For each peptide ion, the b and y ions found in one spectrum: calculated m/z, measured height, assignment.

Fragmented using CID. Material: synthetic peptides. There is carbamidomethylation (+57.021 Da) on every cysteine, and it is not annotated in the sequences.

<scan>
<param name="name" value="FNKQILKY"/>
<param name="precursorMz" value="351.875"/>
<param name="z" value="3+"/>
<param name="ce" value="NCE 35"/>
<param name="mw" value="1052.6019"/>
<moz>182.081 195.610 212.134 259.640 262.119 268.676 310.176 316.182 332.705 372.724 390.214 396.753 423.260 436.771 453.774 518.272 536.344 631.356 664.403 744.440</moz>
<I>10 3 7 8 12 8 15 19 3 5 13 29 81 8 100 19 23 3 1 2</I>
<assignment>"y1" "b3^2" "y3^2" "b4^2" "b2" "y4^2" "y2" "b5^2" "y5^2" "b6^2" "b3" "y6^2" "y3" "b7^2" "y7^2" "b4" "y4" "b5" "y5" "b6"</assignment>
</scan>

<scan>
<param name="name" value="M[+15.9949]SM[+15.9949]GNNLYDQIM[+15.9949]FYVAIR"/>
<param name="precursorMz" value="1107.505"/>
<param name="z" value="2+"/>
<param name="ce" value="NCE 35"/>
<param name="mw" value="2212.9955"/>
<moz>359.240 458.309 553.174 621.372 717.858 768.440 774.400 831.421 888.443 915.476 916.954 943.365 990.471 1028.560 1033.987 1058.392 1156.618 1186.450 1271.645 1299.534 1434.709 1446.570 1547.793 1661.836 1756.702 1832.900 1855.770 1926.807</moz>
<I>20 40 10 60 10 50 10 10 20 80 30 40 60 90 50 60 40 20 80 50 100 20 20 20 20 10 40 10</I>
<assignment>"y3" "y4" "b5" "y5" "y11^2" "y6" "y12^2" "y13^2" "y14^2" "y7" "y15^2" "b8" "y16^2" "y8" "y17^2" "b9" "y9" "b10" "y10" "b11" "y11" "b12" "y12" "y13" "b14" "y15" "b15" "b16"</assignment>
</scan>

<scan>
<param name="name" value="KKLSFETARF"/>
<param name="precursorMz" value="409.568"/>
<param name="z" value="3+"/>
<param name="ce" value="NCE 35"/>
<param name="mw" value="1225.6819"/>
<moz>166.086 247.640 302.694 322.187 367.216 393.224 494.272 531.309 549.801 604.382 623.315</moz>
<I>6 12 6 9 18 30 100 6 24 3 21</I>
<assignment>"y1" "y4^2" "b5^2" "y2" "b6^2" "y3" "y4" "b9^2" "y9^2" "b5" "y5"</assignment>
</scan>

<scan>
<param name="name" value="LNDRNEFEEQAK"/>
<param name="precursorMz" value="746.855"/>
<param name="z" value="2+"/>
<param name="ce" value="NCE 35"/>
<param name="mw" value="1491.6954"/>
<moz>218.150 228.134 343.161 346.208 440.706 445.212 475.251 499.262 509.733 574.254 575.778 604.294 613.305 633.291 638.284 673.802 690.313 742.348 751.362 880.405 889.416 994.448 1018.459 1147.501 1150.549 1265.576 1275.560 1346.597</moz>
<I>8 2 1 12 5 1 33 12 2 16 77 16 16 14 13 16 11 5 2 5 39 14 100 75 2 3 56 53</I>
<assignment>"y2" "b2" "b3" "y3" "y7^2" "b7^2" "y4" "b4" "b8^2" "b9^2" "y9^2" "y5" "b5" "y10^2" "b10^2" "b11^2" "y11^2" "b6" "y6" "y7" "b7" "y8" "b8" "b9" "y9" "y10" "b10" "b11"</assignment>
</scan>

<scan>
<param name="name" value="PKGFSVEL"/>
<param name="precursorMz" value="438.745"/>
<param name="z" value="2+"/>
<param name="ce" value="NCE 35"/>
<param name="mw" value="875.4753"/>
<moz>132.102 226.155 259.142 261.145 308.676 360.213 373.198 430.245 447.245 517.277 594.313 616.345 651.335 745.388 779.430</moz>
<I>19 8 3 12 18 18 100 70 4 8 1 52 3 59 4</I>
<assignment>"y1" "b2" "b5^2" "y2" "b6^2" "y3" "b7^2" "b4" "y4" "b5" "y5" "b6" "y6" "b7" "y7"</assignment>
</scan>